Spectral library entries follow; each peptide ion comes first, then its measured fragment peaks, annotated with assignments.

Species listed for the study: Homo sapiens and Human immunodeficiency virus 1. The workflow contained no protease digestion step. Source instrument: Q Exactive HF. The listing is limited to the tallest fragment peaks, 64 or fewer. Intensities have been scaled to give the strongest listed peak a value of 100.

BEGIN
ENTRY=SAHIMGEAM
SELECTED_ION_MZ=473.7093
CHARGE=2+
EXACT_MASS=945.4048
Peak m/z	Intensity	label
70.065	77
72.081	71
74.060	13
79.021	8
84.045	25	imm(E-H2O)
84.081	78
86.097	100	imm(L/I)
101.071	6
102.055	17	imm(E)
104.053	33	imm(M)
104.071	10
110.071	35	imm(H)
115.087	10
120.081	27
129.102	63
131.082	7	a2
132.102	10
133.032	22
136.076	45
143.082	9
143.118	6
150.059	83	y1
157.134	5
159.076	6	b2
166.086	7
169.097	5
173.092	13
173.129	7
182.081	7
185.165	4
187.072	5
199.181	7
201.087	8
201.124	7
207.113	10
216.123	4
221.096	22	y2
226.155	6
231.170	3
247.112	3
249.160	5
251.150	5
258.109	3	int. GEA
278.125	4	b3-H2O
296.136	30	b3
311.146	11
329.102	5
381.225	5	a4
409.220	20	b4
437.251	2
456.199	7
540.260	6	b5
550.335	3
597.281	5	b6
613.351	3
621.372	2
698.329	5	a7
726.324	9	b7
789.375	5
797.362	2	b8
915.516	2
944.565	22
1122.572	3
1193.606	2
END
Est. probability: 99%